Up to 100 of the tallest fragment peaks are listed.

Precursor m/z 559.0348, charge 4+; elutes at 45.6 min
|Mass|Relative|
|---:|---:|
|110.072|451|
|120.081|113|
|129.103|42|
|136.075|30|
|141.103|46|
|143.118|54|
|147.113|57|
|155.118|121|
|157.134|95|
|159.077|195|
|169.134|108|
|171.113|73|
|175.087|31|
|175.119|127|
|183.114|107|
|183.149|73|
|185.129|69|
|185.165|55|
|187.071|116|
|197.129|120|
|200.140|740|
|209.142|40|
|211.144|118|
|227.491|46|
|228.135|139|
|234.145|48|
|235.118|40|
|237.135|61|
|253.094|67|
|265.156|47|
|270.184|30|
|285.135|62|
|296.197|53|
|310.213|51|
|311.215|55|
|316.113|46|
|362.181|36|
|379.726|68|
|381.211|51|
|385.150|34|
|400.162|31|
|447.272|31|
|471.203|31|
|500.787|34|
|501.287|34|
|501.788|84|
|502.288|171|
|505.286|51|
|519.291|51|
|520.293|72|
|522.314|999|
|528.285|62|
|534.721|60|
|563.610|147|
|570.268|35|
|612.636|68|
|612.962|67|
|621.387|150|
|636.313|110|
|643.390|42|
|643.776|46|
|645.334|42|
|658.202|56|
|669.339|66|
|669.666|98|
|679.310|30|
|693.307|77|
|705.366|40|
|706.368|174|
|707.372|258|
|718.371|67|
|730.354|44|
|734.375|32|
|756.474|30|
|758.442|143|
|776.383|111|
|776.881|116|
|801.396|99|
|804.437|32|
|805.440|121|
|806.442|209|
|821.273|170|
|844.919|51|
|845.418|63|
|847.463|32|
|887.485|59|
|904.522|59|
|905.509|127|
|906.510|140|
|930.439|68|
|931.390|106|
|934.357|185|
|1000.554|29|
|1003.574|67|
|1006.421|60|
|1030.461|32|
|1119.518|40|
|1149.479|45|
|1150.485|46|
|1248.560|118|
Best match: NIVAFHDFSSDLEHVPHLR - secure
Theoretical neutral mass: 2232.1076 Da | Cleavages seen: 12 of 18 | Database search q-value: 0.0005 | Protein match: Prolargin (PRELP, Q9GKN8) | Organism: Bos taurus
Fragment assignments:
| m/z | ion |
|---|---|
| 110.072 | Imm-H |
| 120.081 | Imm-F |
| 175.119 | y1+ |
| 200.140 | a2+ |
| 228.135 | b2+ |
| 379.726 | y6++ |
| 381.211 | b4-NH3+ |
| 400.162 | internal-FHD |
| 447.272 | internal-VPHL |
| 471.203 | internal-AFHD |
| 500.787 | y8++ |
| 501.287 | y8++ iso1 |
| 505.286 | y4-NH3+ |
| 522.314 | y4+ |
| 528.285 | b5-NH3+ |
| 563.610 | y14+++ |
| 612.636 | y15+++ |
| 621.387 | y5+ |
| 636.313 | y16+++ |
| 645.334 | y11++ |
| 669.339 | y17+++ |
| 758.442 | y6+ |
| 776.383 | y13++ |
| 776.881 | y13++ iso1 |
| 844.919 | y14++ |
| 845.418 | y14++ iso1 |
| 887.485 | y7+ |

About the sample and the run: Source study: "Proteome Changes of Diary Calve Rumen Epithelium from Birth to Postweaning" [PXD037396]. This one is from Bos taurus. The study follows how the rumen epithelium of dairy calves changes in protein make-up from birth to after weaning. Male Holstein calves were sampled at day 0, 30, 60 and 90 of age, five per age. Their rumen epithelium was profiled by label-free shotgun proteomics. Experimental condition: strain: Holstein; material: rumen epithelium. Enzymatic digestion was performed using trypsin. Data were collected with HCD fragmentation on Q Exactive HF.